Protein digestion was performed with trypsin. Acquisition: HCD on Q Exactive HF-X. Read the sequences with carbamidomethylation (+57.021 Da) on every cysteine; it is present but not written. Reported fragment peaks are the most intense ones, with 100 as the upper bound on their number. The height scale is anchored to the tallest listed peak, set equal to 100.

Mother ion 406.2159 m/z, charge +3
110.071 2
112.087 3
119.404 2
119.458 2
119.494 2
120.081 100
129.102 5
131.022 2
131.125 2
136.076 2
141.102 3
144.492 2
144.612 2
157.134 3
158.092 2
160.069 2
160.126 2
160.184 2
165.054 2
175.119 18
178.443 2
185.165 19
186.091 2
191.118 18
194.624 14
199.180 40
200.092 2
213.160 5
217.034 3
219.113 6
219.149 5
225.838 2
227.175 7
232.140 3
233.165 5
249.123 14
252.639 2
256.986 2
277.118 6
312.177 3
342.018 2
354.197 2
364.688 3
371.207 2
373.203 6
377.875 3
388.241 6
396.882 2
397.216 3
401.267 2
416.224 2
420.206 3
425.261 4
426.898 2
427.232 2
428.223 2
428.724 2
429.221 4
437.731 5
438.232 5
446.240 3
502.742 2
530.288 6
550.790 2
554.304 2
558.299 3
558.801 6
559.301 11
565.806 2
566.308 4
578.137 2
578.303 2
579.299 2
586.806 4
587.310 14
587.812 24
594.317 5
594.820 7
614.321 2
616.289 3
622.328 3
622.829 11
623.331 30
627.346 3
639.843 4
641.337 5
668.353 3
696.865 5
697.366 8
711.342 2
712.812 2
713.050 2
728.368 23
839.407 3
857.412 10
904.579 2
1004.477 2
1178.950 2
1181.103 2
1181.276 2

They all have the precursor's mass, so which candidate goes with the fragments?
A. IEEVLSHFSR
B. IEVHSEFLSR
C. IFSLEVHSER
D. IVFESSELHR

The answer is D.

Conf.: secure
Fragment ions:
175.119,y1
312.177,y2
425.261,y3
554.304,y4
641.337,y5
728.368,y6
364.688,y6^2+
857.412,y7
1004.477,y8
502.742,y8^2+
213.160,b2
158.092,y1-NH3
623.331,y5-H2O
711.342,y6-NH3
839.407,y7-H2O
420.206,y7-H2O^2+
185.165,a2
110.071,immonium H
112.087,immonium R-NH3
120.081,immonium F